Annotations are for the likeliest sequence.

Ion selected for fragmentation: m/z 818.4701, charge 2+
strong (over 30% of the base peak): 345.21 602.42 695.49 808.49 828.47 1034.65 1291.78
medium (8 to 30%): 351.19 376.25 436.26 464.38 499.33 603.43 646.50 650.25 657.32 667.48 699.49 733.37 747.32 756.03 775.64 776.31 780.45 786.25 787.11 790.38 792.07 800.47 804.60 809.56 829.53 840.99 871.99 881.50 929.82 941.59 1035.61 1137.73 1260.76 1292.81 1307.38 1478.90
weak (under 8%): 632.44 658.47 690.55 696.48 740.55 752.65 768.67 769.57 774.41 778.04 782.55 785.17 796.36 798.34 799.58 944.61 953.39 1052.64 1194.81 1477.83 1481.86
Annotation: b1 345.21, y1 376.25, b3 499.33, y3 602.42, y3 isotope 603.43, y10++ 646.50, a5 667.48, b5 695.49, b5 isotope 696.48, b6 808.49, y5 828.47, y5 isotope 829.53, y6 941.59, b8 1034.65, b8 isotope 1035.61, y8 1137.73, y9 1194.81, b10 1260.76, y10 1291.78, y10 isotope 1292.81
Sequence: [+229.1629]-DPGPVIPEPEK[+229.1629]
How sure: secure
Lower-ranked matches: nothing close
Modifications: a TMT 6/10/11-plex tag on the N-terminus and a TMT 6/10/11-plex tag on K11
Elemental formula: C69[13C]8H124N14[15N]2O22
Calculated mass: 1634.9285 Da
Error: -1.8 ppm
Bond coverage: 7 of 10
Protein: Microtubule-associated protein 6 (Map6, Q7TSJ2)
Location: 718-728
Species: Mus musculus
Measured neutral mass: 1634.926 Da
Order not fixed by the main ion series: P4-V5, P7-E8, P9-E10

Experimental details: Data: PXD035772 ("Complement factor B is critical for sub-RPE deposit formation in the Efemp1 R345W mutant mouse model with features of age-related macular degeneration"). Species sampled: Mus musculus. The proteins underwent trypsin digestion. Instrument used: Orbitrap Fusion Lumos. Fragmentation used: CID. MS2 resolution: low (0.5 m/z tolerance).